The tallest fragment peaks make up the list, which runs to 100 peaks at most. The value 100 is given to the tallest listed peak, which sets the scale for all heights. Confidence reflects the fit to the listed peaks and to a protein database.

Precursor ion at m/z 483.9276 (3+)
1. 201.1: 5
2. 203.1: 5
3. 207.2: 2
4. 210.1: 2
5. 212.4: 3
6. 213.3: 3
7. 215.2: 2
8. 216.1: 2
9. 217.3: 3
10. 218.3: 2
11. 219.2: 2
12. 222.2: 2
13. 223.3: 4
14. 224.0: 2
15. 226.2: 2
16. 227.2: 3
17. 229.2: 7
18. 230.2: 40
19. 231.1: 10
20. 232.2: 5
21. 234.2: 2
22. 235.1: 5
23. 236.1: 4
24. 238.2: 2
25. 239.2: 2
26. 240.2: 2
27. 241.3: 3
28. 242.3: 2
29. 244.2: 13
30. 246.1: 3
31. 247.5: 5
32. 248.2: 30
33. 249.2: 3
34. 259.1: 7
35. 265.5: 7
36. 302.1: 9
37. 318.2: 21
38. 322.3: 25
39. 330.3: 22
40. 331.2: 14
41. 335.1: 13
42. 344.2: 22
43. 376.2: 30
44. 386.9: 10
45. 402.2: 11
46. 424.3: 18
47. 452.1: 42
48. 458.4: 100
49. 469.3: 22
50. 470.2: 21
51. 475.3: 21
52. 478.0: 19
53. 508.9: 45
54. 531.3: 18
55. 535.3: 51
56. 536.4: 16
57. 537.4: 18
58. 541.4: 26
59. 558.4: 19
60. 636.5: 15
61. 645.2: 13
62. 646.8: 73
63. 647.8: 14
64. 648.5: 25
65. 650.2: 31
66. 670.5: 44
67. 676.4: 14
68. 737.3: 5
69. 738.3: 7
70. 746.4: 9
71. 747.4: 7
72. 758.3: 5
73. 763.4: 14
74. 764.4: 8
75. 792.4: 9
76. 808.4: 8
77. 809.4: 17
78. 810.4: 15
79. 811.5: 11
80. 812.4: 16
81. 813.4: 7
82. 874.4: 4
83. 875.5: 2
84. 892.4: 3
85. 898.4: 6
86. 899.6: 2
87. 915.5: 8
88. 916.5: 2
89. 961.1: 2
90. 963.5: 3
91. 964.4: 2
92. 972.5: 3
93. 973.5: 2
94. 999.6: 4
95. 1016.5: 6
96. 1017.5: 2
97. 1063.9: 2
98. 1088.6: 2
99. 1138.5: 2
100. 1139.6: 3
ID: (tmt)-TRAELDTVC(cam)R
How sure: 99%
PTMs: a TMT 6/10/11-plex tag on the N-terminus and carbamidomethylation on C9; Chemical formula: C56[13C]4H105N18[15N]O20S; Mass error: +0.1 ppm; Bond coverage: 7 of 9; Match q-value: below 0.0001; Precursor neutral mass: 1448.761 Da
Peak assignments:
335.1: y2
535.3: y4
650.2: y5
763.4: y6
892.4: y7
963.5: y8
244.2: b2++
344.2: b4++
915.5: b6
458.4: b6++
1016.5: b7
508.9: b7++
746.4: y6-NH3
469.3: b2-H2O
541.4: b3-NH3
558.4: b3 or b8++
478.0: precursor-H2O+++
536.4: y4 13C
764.4: y6 13C
916.5: b6 13C
964.4: y8 13C
1017.5: b7 13C

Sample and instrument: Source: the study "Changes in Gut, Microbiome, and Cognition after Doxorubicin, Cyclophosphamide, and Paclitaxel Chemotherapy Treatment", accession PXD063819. This sample is of Mus musculus origin. Enzyme: trypsin. MS instrument: Orbitrap Eclipse. Low-resolution MS/MS; allow 0.5 m/z on fragment masses.